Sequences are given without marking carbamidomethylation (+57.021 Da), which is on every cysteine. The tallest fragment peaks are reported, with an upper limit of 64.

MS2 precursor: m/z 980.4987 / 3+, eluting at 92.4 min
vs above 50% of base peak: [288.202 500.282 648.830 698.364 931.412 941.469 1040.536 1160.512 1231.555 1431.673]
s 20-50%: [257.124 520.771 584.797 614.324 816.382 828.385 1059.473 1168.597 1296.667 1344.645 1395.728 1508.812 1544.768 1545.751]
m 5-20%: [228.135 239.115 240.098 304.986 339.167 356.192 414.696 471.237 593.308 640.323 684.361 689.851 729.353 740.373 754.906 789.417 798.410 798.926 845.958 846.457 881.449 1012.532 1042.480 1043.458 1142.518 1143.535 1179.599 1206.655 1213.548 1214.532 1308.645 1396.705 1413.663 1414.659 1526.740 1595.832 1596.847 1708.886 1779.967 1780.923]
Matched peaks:
288.202 → y2 +LR
500.282 → y4 +PD
614.324 → y5 +N
729.353 → y6 +D
816.382 → y7 +S
931.412 → y8 +D
1059.473 → y9 +Q
1160.512 → y10 +T
1231.555 → y11 +A
1344.645 → y12 +L
1431.673 → y13 +S
1544.768 → y14 +L
828.385 → b7
414.696 → b7^2+
941.469 → b8 +L
471.237 → b8^2+
1040.536 → b9 +V
520.771 → b9^2+
1168.597 → b10 +Q
584.797 → b10^2+
1296.667 → b11 +Q
648.830 → b11^2+
1395.728 → b12 +V
698.364 → b12^2+
1508.812 → b13 +L
754.906 → b13^2+
1595.832 → b14 +S
1779.967 → b16 +LA
1142.518 → y10-18
1213.548 → y11-18
1214.532 → y11-17
1413.663 → y13-18
1414.659 → y13-17
1526.740 → y14-18
640.323 → b11-17^2+
689.851 → b12-17^2+
789.417 → b14-18^2+
845.958 → b15-18^2+
846.457 → b15-17^2+
228.135 → int. VQ
257.124 → int. QQ
356.192 → int. VQQ
1596.847 → b14 iso1
Best candidate: RPSETQELVQQVLSLATQDSDNPDLR
Certainty: high, 99%
Mods: none
Molecular formula: C122H203N37O47
Explained intensity: 86%
Backbone bonds with an ion: 17 of 25
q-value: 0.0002

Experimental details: Proteolysis: trypsin. Acquisition: HCD on Q Exactive HF-X.